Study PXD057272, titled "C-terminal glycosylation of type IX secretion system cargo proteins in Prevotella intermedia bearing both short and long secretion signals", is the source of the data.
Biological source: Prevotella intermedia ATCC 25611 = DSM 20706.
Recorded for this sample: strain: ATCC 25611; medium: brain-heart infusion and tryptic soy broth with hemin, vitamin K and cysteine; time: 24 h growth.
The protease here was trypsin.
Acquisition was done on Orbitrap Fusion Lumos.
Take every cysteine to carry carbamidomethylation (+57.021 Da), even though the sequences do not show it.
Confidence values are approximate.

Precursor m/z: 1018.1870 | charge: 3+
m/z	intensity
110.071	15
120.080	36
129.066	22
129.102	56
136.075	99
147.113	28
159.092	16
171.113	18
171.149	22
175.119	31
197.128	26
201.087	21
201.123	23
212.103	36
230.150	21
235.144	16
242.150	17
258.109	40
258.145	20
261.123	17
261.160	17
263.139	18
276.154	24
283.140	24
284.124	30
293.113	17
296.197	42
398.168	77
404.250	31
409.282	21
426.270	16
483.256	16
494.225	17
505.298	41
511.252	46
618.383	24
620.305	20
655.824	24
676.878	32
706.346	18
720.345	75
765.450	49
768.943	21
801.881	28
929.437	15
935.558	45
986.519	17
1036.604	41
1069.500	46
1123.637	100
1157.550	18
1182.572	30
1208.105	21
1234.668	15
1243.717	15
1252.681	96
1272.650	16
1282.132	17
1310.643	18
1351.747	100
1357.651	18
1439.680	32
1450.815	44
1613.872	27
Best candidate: NPADLKWDEIGAEYVVESTGLFLTKEK
Est. probability: 99%
Also possible: -
Chemical formula: C139H214N32O45 | Calculated mass: 3051.5441 Da | Mass error: -1.6 ppm | Intensity explained: 79% | Cleavages seen: 21 of 26
Labelled peaks: Imm-F at 120.080, GA internal at 129.066, y1-H2O at 129.102, Imm-Y at 136.075, y1 at 147.113, Imm-W at 159.092, IG internal at 171.113, AE internal at 201.087, b2 at 212.103, TK internal at 230.150, YV-CO internal at 235.144, IGA internal at 242.150, GAE internal at 258.109, y2-H2O at 258.145, LF internal at 261.160, YV internal at 263.139, y2 at 276.154, b3 at 283.140, PAD internal at 284.124, EY internal at 293.113, b4 at 398.168, y3 at 404.250, a5 at 483.256, b5-NH3 at 494.225, y4 at 505.298, b5 at 511.252, y5 at 618.383, b11++ at 620.305, b12++ at 655.824, b13++ at 720.345, y6 at 765.450, b14++ at 801.881, y8 at 935.558, y9 at 1036.604, b9 at 1069.500, y10 at 1123.637, b10 at 1182.572, y11-H2O at 1234.668, y11 at 1252.681, b12 at 1310.643, y12 at 1351.747, b13 at 1439.680, y13 at 1450.815, y14 at 1613.872